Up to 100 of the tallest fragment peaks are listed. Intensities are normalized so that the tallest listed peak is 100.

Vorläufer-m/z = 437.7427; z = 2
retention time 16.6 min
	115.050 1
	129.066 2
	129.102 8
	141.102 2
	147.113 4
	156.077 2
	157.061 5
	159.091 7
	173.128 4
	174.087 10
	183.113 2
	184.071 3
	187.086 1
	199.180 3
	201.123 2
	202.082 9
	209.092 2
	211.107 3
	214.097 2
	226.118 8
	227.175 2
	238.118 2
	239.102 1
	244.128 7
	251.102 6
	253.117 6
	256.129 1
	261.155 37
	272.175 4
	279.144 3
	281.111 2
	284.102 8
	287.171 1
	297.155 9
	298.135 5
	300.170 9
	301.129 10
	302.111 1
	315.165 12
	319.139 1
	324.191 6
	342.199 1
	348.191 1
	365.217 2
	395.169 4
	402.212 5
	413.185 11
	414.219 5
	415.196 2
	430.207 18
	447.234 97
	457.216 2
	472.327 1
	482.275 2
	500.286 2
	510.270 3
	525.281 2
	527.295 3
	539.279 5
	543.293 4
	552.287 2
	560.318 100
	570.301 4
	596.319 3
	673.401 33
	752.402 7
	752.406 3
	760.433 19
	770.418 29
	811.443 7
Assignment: NSLIWNK
Probability: 0.99
Next best: nothing close
Formula: C40H63N11O11
Monoisotopic mass: 873.4709 Da
Precursor error: -0.0 ppm
Matched intensity: 72%
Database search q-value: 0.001
Protein: Exostosin-1 (EXT1, Q16394)
Species: Homo sapiens
Neutral mass: 873.471 Da
Order not shown by the fragments: none
Peaks accounted for: 147.113 is y1, 261.155 is y2, 447.234 is y3, 560.318 is y4, 673.401 is y5, 760.433 is y6, 202.082 is b2, 315.165 is b3, 129.102 is y1-18, 244.128 is y2-17, 430.207 is y3-17, 543.293 is y4-17, 184.071 is b2-18, 297.155 is b3-18, 298.135 is b3-17, 596.319 is b5-18, 174.087 is a2, 287.171 is a3, 173.128 is internal-SL-28, 183.113 is internal-SL-18, 199.180 is internal-LI-28, 201.123 is internal-SL, 227.175 is internal-LI, 272.175 is internal-IW-28, 300.170 is internal-IW, 301.129 is internal-WN, 500.286 is internal-SLIW, 527.295 is internal-LIWN, 159.091 is immonium W

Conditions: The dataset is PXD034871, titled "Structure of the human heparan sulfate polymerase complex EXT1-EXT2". Biological source: Homo sapiens. Conditions of this sample: strain: FreeStyle 293-F; material: purified recombinant protein complex (EXT1-EXT2); genotype: co-expression of N-terminally truncated EXT1 and EXT2 (His-tagged, secreted); extract: in-gel trypsin digest. The digesting enzyme was trypsin. Acquisition was done on Q Exactive.